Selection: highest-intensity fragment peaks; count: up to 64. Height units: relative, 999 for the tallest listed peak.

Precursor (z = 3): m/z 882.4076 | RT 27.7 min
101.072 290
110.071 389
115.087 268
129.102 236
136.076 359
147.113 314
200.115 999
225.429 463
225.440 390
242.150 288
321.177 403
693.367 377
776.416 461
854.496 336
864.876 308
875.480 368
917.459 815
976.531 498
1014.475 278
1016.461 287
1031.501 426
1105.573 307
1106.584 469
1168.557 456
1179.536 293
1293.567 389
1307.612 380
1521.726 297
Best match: none found
Observed mass: 2644.201 Da

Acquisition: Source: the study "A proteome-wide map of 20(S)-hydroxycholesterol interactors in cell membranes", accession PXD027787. The sample was prepared from Mus musculus. Experimental condition: strain: NIH3T3; material: cell lysate; extract: biotinylated 20(S)-hydroxycholesterol probe pulldown. Protein digestion was performed with trypsin. The fragmentation method was HCD.